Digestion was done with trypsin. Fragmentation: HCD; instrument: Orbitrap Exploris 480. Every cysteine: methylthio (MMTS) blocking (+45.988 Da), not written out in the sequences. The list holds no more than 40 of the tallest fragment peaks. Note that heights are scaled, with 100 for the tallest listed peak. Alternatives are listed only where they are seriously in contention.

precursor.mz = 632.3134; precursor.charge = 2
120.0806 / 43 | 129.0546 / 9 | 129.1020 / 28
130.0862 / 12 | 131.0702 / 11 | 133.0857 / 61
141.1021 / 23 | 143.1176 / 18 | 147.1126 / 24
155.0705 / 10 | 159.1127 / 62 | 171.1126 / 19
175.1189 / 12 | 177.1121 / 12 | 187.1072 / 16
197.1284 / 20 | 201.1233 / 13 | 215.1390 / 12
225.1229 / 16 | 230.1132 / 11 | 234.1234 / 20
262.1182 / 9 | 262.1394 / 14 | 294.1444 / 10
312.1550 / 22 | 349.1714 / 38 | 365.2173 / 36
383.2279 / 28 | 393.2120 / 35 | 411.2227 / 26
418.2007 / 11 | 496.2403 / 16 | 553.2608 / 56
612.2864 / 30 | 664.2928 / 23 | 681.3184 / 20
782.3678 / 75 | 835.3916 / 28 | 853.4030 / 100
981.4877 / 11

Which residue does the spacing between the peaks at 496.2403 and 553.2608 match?
The spacing comes out at 57.0205. That corresponds to glycine (G), residue mass 57.0215.

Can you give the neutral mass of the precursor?
Result 1262.612 Da; calc: (m/z − 1.00728) × 2.

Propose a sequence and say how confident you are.
[-17.0265]-QLSVATQGFSDK
ID confidence: 99%

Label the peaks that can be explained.
147.1126 -> y1, 262.1394 -> y2, 349.1714 -> y3, 496.2403 -> y4, 553.2608 -> y5, 681.3184 -> y6, 782.3678 -> y7, 853.4030 -> y8, 225.1229 -> b2, 312.1550 -> b3, 411.2227 -> b4, 129.1020 -> y1-H2O, 130.0862 -> y1-NH3, 664.2928 -> y6-NH3, 835.3916 -> y8-H2O, 418.2007 -> y8-H2O²⁺, 294.1444 -> b3-H2O, 393.2120 -> b4-H2O, 197.1284 -> a2, 383.2279 -> a4, 143.1176 -> internal-VA-CO, 159.1127 -> internal-SV-CO, 171.1126 -> internal-VA, 187.1072 -> internal-SV, 201.1233 -> internal-LS, 230.1132 -> internal-TQ, 120.0806 -> F immonium

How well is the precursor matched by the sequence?
The error is -1.6 ppm, given a calculated m/z of 632.3144.

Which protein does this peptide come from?
non-specific serine/threonine protein kinase (AXG93_523s1220, A0A176VW87), residues 408 to 419; the same sequence is also encoded elsewhere (other genes: 1).

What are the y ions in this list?
y1, y2, y3, y4, y5, y6, y7 and y8.